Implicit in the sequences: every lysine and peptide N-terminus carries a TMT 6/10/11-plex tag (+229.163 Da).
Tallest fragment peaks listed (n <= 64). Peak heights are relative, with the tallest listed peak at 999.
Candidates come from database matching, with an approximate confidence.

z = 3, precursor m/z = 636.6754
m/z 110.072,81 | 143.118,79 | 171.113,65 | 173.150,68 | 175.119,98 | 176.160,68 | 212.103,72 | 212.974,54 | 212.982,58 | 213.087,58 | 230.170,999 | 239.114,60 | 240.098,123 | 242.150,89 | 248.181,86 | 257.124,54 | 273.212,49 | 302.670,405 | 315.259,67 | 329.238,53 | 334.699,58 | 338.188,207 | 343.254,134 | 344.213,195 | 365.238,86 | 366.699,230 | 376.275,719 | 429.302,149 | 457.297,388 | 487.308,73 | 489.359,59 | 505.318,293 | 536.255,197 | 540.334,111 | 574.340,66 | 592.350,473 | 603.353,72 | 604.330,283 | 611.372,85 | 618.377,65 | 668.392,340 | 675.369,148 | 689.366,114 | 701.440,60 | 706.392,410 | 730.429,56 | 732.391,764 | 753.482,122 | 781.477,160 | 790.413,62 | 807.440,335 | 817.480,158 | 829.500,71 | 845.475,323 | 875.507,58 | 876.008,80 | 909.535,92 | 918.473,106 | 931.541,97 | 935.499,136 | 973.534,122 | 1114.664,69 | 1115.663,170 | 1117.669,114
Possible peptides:
1. NIM[Oxidation]AGLQQTNSEK (99%)
Mods: oxidation on M3 | Formula: C74[13C]8H140N20[15N]2O27S | Explained intensity: 68% | Cleavages seen: 12 of 12 | Taxon: Equus caballus | Observed mass: 1907.004 Da
What each peak is: 230.17 = tag ion, 732.39 = b5, 376.28 = y1, 592.35 = y3, 706.39 = y4, 457.30 = b2, 668.39 = b5-CH4SO, 807.44 = y5, 845.48 = b6, 505.32 = y2, 604.33 = b3, 344.21 = b1, 781.48 = b6-CH4SO, 817.48 = a6, 429.30 = a2, 675.37 = b4, 935.50 = y6, 973.53 = b7, 689.37 = y4-NH3, 540.33 = b3-CH4SO, 918.47 = y6-NH3, 909.54 = b7-CH4SO, 242.15 = int(LQ), 611.37 = b4-CH4SO, 143.12 = int(GL-CO), 487.31 = y2-H2O, 574.34 = y3-H2O, 171.11 = int(GL), 790.41 = y5-NH3, 257.12 = int(QQ)

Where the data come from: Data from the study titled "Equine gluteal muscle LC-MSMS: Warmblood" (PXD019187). The origin of the sample is Equus caballus. Conditions of this sample: strain: Warmblood; material: gluteus medius muscle; mixed groups: myofibrillar myopathy and control horses in one TMT10 set; extract: RIPA buffer protein extract, tryptic peptides. enzyme=trypsin. The data come from Q Exactive HF.